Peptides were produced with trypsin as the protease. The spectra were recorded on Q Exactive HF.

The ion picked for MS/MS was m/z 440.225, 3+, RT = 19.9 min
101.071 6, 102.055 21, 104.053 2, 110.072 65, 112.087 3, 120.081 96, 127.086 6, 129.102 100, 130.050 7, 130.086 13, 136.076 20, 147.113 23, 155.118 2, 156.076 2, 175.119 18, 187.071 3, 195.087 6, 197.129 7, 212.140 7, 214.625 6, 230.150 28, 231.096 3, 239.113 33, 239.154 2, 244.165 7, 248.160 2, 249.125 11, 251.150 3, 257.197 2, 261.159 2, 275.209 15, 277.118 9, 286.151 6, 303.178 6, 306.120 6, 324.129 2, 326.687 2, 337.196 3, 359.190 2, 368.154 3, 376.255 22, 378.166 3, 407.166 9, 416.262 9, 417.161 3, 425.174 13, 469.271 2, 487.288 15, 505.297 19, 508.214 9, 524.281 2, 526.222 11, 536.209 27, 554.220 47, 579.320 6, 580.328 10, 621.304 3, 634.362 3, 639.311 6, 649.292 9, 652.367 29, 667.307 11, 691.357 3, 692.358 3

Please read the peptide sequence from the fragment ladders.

Precursor m/z 440.225 at 3+ works out to 1317.653 Da neutral mass.

Start at 19.018 (water plus a proton) and follow the y series from the C-terminus:
y1 147.113: +128.095 = K
y2 275.209: +128.096 = K
y3 376.255: +101.046 = T
y4 505.297: +129.042 = E
y5 652.367: +147.070 = F
Last y -> MH+ (whole peptide): 666.29 = residues left unassigned

b ladder from the N-terminus, baseline proton = 1.007:
b2 239.113: +238.106 = a mass that would fit H + T
b3 368.154: +129.041 = E
b4 425.174: +57.020 = G
b5 554.220: +129.046 = E
b6 667.307: +113.087 = L/I

These steps get as far as [238.106]EGELFETKK, leaving the gaps open. L is written for L/I.

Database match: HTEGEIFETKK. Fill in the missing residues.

238.106: HT, 238.107 by calculation
Calculated mass 1317.656 Da; observed 1317.653 Da.

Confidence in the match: almost certain, 99%
Ion assignments: 102.055: immonium E, 110.072: immonium H, 120.081: immonium F, 129.102: y1-H2O, 130.086: y1-NH3, 147.113: y1, 187.071: int(EG), 212.140: int(TK-H2O), 230.150: int(TK), 231.096: int(TE), 239.113: b2, 249.125: int(FE-CO), 257.197: y2-H2O, 261.159: int(IF), 275.209: y2, 277.118: int(FE), 326.687: y5++, 359.190: int(ETK), 368.154: b3, 376.255: y3, 378.166: int(FET), 407.166: b4-H2O, 417.161: int(TEGE), 425.174: b4, 487.288: y4-H2O, 505.297: y4, 526.222: a5, 536.209: b5-H2O, 554.220: b5, 634.362: y5-H2O, 639.311: a6, 649.292: b6-H2O, 652.367: y5, 667.307: b6